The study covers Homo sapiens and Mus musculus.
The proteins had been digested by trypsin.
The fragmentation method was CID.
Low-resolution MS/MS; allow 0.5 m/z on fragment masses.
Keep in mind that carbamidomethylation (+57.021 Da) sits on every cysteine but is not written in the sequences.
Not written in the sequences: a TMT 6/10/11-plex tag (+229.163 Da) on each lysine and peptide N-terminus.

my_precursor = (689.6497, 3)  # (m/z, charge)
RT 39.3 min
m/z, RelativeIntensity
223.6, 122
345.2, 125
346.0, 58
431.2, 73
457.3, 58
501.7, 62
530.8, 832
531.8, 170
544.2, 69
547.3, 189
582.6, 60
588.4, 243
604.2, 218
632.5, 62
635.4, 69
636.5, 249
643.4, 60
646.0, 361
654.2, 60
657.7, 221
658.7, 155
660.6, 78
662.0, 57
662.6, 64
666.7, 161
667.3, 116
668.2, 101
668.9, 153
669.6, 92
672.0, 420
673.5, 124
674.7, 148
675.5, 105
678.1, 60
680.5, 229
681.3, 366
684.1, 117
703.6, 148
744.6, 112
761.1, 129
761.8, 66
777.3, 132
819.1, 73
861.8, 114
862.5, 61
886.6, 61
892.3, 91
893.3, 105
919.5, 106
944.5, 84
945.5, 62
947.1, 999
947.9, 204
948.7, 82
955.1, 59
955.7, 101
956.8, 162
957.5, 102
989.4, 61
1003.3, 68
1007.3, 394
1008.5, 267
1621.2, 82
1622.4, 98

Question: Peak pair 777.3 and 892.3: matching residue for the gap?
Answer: The spacing of 115.0 matches aspartate (D), whose residue mass is 115.0.

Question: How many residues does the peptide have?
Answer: Its length is 16 residues.

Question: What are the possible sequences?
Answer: DSDDDDDVTVTVDRDR
Conf.: almost certain
Also possible: nothing close

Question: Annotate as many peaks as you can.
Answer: y(3)^2 = 223.6 | y(9)^2 = 530.8 | y(10)^2 = 588.4 | y(11)^2 = 646.0 | y(12)^2 = 703.6 | y(13)^2 = 761.1 | y(15)^2 = 861.8 | b(1) = 345.2 | b(3) = 547.3 | b(5) = 777.3 | b(6) = 892.3 | b(7) = 1007.3 | b(9)^2 = 604.2 | b(15)^2 = 947.1 | y(4)-17 = 544.2 | y(5)-17 = 643.4 | b(7)-18 = 989.4 | b(7) iso1 = 1008.5